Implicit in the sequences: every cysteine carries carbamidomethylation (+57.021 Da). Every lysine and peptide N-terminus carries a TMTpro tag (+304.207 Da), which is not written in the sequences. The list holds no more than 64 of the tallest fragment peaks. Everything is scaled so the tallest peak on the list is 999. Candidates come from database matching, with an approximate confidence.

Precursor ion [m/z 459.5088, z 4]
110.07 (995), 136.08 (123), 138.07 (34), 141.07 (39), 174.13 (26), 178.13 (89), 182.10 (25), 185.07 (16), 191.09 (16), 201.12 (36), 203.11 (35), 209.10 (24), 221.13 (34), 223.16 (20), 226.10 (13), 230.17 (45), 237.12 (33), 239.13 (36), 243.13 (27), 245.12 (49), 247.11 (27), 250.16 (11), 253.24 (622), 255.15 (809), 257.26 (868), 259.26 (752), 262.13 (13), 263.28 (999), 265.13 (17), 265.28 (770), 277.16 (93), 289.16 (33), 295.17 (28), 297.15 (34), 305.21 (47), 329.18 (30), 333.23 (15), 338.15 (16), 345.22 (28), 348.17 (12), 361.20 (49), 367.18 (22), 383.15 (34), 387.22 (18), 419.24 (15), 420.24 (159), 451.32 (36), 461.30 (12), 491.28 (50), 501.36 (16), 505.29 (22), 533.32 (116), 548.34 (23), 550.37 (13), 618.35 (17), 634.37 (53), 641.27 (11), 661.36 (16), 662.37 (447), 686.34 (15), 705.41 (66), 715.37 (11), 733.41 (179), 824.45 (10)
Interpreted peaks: 451.32 [y1 +K], 420.24 [b1 +D], 533.32 [b2 +L], 662.37 [b3 +E], 733.41 [b4 +A], 548.34 [y2-NH3], 634.37 [a3], 110.07 [Imm-H], 305.21 [whole tag]
Proposed peptide: DLEAHIDTANK - very likely, 95%
Modified residues: only the fixed ones | Formula: C67[13C]14H133N17[15N]4O26 | Precursor mass error: -1.1 ppm | Intensity explained: 25% | Backbone bonds with an ion: 5 of 10 | Measured neutral mass: 1834.006 Da

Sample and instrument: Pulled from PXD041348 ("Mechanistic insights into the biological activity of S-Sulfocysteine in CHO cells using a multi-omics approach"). organism=Cricetulus griseus. The proteins were cleaved with trypsin. The instrument in this experiment was timsTOF Pro.